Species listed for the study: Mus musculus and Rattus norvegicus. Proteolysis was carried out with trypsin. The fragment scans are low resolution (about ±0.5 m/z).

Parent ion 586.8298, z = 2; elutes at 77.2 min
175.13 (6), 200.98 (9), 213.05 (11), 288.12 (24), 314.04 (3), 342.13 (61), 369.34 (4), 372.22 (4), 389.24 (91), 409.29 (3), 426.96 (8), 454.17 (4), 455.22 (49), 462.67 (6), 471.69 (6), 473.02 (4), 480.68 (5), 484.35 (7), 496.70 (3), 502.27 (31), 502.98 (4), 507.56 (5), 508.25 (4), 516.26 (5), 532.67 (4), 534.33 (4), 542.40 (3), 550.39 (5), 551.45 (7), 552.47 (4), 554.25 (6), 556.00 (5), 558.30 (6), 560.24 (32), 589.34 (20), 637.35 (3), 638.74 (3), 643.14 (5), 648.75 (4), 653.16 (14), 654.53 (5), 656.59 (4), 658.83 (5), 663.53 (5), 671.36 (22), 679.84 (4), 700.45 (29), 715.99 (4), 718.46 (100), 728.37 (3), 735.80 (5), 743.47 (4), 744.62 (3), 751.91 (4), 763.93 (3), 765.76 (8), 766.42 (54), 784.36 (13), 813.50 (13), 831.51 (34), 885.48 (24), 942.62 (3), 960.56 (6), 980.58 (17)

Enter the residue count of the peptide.
10 amino acid residues.

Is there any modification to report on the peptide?
Yes. Modification(s): formylation on the N-terminus.

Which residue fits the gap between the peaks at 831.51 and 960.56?
That is a gap of 129.05, so it matches glutamate (E) (residue mass 129.04).

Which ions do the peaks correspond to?
y1 +R = 175.13; y2 +L = 288.12; y3 +T = 389.24; y4 +L = 502.27; y5 +S = 589.34; y6 +E = 718.46; y7 +L = 831.51; y8 +E = 960.56; y9++ +A = 516.26; b2 +[+27.9949]-IA = 213.05; b3 +E = 342.13; b4 +L = 455.22; b6 +ES = 671.36; b7 +L = 784.36; b8 +T = 885.48; y3-NH3 = 372.22; y4-H2O = 484.35; y6-H2O = 700.45; y7-H2O = 813.50; b6-H2O = 653.16; b7-H2O = 766.42; b9-H2O = 980.58

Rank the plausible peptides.
1) [+27.9949]-IAELESLTLR (high)

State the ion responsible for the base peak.
For m/z 718.46, the assignment is y6: the last 6 residues (ESLTLR), charge 1+.

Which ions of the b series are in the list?
b2, b3, b4, b6, b7 and b8.

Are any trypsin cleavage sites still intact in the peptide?
No site was missed.